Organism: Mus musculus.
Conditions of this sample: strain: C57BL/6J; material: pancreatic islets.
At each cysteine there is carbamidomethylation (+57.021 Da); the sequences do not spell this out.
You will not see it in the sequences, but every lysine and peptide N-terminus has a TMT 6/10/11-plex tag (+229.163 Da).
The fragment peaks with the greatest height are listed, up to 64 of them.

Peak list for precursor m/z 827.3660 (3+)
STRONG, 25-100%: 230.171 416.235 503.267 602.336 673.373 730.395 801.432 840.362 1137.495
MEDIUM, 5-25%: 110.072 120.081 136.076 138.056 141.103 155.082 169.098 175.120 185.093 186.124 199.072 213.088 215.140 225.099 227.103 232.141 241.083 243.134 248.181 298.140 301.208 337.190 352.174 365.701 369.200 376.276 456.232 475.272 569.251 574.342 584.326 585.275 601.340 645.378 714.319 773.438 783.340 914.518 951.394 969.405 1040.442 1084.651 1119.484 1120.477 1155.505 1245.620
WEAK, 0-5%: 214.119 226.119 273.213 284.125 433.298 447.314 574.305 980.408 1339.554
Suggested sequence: ADSVAGAIQ[Deamidated]SDPAEGS[Phospho]Q[Deamidated]ESHGR
Probability: 0.80
Other candidates: ADSVAGAIQSDPAEGS[Phospho]Q[Deamidated]ESHGR picked at isotope +1 - 0.15
Source protein: Receptor-type tyrosine-protein phosphatase N2 (Ptprn2, P80560) | Position in protein: 324-345 | Taxon: Mus musculus
Identified fragments under the best match: 110.072 [imm H]; 141.103 [int PA-CO]; 169.098 [int PA]; 175.120 [y1]; 185.093 [int DP-CO]; 213.088 [int DP]; 215.140 [int IQ[Deamidated]-CO]; 225.099 [int SH]; 230.171 [tag ion]; 232.141 [y2]; 243.134 [int IQ[Deamidated]]; 273.213 [a1]; 284.125 [int DPA]; 298.140 [int PAE]; 301.208 [b1]; 352.174 [y3-NH3]; 369.200 [y3]; 416.235 [b2]; 456.232 [y4]; 475.272 [a3]; 503.267 [b3]; 569.251 [y11-H3PO4^2]; 574.342 [a4]; 584.326 [b4-H2O]; 585.275 [y5]; 602.336 [b4]; 645.378 [a5]; 673.373 [b5]; 714.319 [y6]; 730.395 [b6]; 773.438 [a7]; 783.340 [y7-H3PO4]; 801.432 [b7]; 914.518 [b8]; 969.405 [y9-H3PO4]; 980.408 [y19-H2O^2]; 1040.442 [y10-H3PO4]; 1137.495 [y11-H3PO4]; 1245.620 [b11]; 1339.554 [y13-H3PO4]